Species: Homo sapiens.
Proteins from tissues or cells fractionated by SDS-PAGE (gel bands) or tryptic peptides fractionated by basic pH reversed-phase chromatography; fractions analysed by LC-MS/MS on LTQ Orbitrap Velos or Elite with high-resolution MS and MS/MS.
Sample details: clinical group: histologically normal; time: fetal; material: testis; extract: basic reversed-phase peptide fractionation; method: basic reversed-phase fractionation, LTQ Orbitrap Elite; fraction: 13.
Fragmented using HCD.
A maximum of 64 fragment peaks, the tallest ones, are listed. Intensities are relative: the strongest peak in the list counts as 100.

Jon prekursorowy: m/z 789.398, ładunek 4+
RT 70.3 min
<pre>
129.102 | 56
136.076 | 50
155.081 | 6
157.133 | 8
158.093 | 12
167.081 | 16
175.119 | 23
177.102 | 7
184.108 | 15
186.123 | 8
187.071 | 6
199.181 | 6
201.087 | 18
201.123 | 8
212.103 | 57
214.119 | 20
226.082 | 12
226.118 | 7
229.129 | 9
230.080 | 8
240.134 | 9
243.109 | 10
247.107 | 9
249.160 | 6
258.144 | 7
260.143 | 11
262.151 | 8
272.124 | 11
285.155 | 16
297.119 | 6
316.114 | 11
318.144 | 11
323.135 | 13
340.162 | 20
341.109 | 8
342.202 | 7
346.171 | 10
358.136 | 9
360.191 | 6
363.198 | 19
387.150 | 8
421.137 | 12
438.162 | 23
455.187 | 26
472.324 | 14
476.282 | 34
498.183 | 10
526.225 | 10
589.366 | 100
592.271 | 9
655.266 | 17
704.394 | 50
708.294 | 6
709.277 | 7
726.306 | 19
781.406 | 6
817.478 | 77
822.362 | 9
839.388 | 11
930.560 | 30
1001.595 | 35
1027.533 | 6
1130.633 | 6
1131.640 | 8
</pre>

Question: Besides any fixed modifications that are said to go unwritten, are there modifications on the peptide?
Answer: None to report.

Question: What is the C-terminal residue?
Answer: R = arginine.

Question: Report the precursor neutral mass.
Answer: It is 3153.563 Da, since (m/z − 1.00728) × 4 gives that value.

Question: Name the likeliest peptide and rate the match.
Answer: PNQDAEALYTAMKGFGSDKEAILDIITSR (almost certain, 99%)

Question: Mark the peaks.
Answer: y1 175.119 | y2 262.151 | y3 363.198 | y4 476.282 | y5 589.366 | y6 704.394 | y7 817.478 | y8 930.560 | y9 1001.595 | y10 1130.633 | b2 212.103 | b3 340.162 | b4 455.187 | b5 526.225 | b6 655.266 | b7 726.306 | b8 839.388 | y1-NH3 158.093 | y3-NH3 346.171 | b3-NH3 323.135 | b4-NH3 438.162 | b7-H2O 708.294 | b7-NH3 709.277 | b8-NH3 822.362 | a2 184.108 | internal-KG 186.123 | internal-DA 187.071 | internal-AE 201.087 | internal-KE-H2O 240.134 | internal-NQ 243.109 | internal-KE 258.144 | internal-MK 260.143 | internal-AEA 272.124 | internal-DAE 316.114 | internal-ILD 342.202 | internal-NQD 358.136 | internal-DAEA 387.150 | Imm-Y 136.076

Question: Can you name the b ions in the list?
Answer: b2, b3, b4, b5, b6, b7 and b8.

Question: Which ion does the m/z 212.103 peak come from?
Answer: That's b2 at m/z 212.103, in other words the first 2 residues (PN), charge 1+.

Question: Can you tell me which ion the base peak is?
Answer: The ion observed at m/z 589.366 is y5. It represents the last 5 residues (IITSR), charge 1+.

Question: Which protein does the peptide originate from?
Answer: Annexin A6 (ANXA6, P08133), residues 22 to 50.